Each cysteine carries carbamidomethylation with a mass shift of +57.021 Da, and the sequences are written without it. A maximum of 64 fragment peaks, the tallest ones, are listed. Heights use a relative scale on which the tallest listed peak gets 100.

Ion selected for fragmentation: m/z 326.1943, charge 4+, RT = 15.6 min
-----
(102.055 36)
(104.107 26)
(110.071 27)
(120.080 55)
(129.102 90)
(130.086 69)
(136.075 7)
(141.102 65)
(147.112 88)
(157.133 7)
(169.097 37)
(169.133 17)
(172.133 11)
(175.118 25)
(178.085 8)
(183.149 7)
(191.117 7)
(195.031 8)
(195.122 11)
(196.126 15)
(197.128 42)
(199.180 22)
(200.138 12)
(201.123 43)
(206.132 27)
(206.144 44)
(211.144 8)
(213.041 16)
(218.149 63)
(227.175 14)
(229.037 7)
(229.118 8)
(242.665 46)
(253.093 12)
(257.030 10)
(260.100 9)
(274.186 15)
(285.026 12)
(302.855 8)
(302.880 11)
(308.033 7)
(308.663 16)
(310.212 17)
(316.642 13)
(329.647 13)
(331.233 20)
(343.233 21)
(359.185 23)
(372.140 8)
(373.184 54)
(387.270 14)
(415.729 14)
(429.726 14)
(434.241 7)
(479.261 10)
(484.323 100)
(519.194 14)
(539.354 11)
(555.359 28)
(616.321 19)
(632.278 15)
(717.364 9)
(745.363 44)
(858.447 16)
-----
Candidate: LLHDHELLLAK (99%)
Modifications: none
Molecular formula: C60H100N16O16
Calculated mass: 1300.7503 Da
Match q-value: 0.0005
Protein's organism: Mus musculus
Residues the ladder does not order: H3-D4
Peak assignments: 102.055 = imm E, 110.071 = imm H, 129.102 = y1-H2O, 130.086 = y1-NH3, 147.112 = y1, 199.180 = a2, 200.138 = y2-H2O, 201.123 = y2-NH3, 218.149 = y2, 227.175 = b2, 308.663 = b5++, 331.233 = y3, 373.184 = b6++, 429.726 = b7++, 479.261 = b4, 519.194 = internal-HDHE, 616.321 = b5, 717.364 = a6, 745.363 = b6, 858.447 = b7

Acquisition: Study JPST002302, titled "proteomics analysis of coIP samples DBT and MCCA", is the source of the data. Material from Mus musculus was analysed. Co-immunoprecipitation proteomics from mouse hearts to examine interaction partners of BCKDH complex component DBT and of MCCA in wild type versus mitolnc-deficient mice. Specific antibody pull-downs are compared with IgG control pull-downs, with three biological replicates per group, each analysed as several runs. Conditions of this sample: genotype: wild type; treatment: anti-MCCA antibody pull-down. The proteins underwent trypsin digestion. Fragmentation by HCD; spectra measured on Q Exactive.